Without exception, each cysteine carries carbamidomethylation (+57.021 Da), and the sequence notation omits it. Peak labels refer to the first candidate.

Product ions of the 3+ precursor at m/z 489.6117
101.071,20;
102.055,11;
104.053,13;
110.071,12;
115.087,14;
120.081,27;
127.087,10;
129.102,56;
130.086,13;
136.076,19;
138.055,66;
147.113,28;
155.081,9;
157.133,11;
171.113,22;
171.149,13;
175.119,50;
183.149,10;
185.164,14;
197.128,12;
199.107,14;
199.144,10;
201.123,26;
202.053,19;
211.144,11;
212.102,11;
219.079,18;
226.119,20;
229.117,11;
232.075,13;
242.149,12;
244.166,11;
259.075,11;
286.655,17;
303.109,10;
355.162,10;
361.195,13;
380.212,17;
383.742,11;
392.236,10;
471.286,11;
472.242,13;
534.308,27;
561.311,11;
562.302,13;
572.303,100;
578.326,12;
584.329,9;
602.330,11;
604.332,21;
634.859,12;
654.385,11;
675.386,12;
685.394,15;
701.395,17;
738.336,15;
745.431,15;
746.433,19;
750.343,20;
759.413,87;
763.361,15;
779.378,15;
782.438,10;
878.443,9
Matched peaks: y1 = 147.113, y5 = 572.303, y5²⁺ = 286.655, y6 = 685.394, y10²⁺ = 578.326, y11²⁺ = 634.859, b2 = 199.107, b6 = 654.385, b7 = 782.438, b10²⁺ = 561.311, y1-H2O = 129.102, y1-NH3 = 130.086, y2-NH3 = 201.123, a2 = 171.113, int. PEQ = 355.162, Imm-Q = 101.071, Imm-E = 102.055
Peptide call: TPLVDKQIPEQAK
Confidence: 99%
Alternative assignments: none in contention
Modified residues: none
Molecular formula: C65H111N17O21
Theoretical neutral mass: 1465.8140 Da
Error: -0.5 ppm
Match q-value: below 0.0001
Measured neutral mass: 1465.813 Da

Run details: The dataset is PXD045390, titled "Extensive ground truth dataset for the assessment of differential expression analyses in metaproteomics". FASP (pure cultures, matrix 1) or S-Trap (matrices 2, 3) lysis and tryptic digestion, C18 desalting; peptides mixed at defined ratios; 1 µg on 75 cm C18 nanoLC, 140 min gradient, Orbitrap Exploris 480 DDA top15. The peptides come from proteins digested with trypsin. Fragmentation by HCD; spectra measured on Orbitrap Exploris 480.